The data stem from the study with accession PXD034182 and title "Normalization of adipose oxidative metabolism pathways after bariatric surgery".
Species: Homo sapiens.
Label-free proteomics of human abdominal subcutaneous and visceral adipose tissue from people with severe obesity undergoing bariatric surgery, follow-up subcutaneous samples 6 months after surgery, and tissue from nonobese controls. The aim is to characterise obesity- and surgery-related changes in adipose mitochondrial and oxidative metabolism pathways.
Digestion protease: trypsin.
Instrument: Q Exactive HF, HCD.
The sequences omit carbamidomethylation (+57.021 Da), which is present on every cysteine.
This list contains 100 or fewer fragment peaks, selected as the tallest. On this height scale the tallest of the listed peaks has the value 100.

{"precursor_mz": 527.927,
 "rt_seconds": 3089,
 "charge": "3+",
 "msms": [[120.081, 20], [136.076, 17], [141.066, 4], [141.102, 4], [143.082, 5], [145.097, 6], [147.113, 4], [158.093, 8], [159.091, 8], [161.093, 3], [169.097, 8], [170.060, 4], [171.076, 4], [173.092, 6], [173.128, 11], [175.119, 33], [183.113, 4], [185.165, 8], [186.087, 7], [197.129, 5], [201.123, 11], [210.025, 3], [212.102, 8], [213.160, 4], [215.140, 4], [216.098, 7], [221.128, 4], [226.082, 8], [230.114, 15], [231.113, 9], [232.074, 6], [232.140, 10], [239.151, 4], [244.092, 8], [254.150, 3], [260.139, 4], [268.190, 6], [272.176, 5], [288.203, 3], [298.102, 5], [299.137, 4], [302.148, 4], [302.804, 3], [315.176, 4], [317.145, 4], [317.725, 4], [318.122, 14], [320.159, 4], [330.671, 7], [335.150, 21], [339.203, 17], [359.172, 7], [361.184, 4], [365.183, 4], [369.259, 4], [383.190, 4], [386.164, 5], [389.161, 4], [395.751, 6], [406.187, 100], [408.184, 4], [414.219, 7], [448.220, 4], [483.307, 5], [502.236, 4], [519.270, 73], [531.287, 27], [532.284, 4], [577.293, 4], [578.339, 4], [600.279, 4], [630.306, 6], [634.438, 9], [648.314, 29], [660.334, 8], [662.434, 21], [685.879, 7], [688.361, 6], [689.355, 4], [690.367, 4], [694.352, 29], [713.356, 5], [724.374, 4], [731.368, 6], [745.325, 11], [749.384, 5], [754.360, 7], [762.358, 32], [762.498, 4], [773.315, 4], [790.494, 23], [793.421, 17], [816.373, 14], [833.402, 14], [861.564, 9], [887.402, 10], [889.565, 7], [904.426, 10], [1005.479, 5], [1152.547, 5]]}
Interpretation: LSTQFTAANELACR (confident)
Mods: only the fixed ones; Chemical formula: C66H108N20O23S; Share of listed intensity explained: 55%; Bond coverage: 11 of 13; Order not shown by the fragments: L1-S2, T3-Q4
Identified fragments: 120.08: F immonium, 143.08: int. AA, 145.10: int. TA-CO, 158.09: y1-NH3, 173.09: int. TA, 173.13: a2, 175.12: y1, 183.11: b2-H2O, 186.09: int. AN, 201.12: b2, 212.10: int. TQ-H2O, 216.10: int. NE-CO, 226.08: int. NE-H2O, 230.11: int. TQ, 232.07: int. AC, 244.09: int. NE, 260.14: y4++, 299.14: int. STQ-H2O, 302.15: int. FTA-H2O, 317.15: int. STQ, 318.12: y2-NH3, 320.16: int. FTA, 335.15: y2, 389.16: y3-NH3, 406.19: y3, 448.22: int. QFTA, 519.27: y4, 577.29: b5, 630.31: y5-H2O, 648.31: y5, 660.33: b6-H2O, 731.37: b7-H2O, 745.33: y6-NH3, 749.38: b7, 762.36: y6, 816.37: y7-NH3, 887.40: y8-NH3, 904.43: y8, 1005.48: y9, 1152.55: y10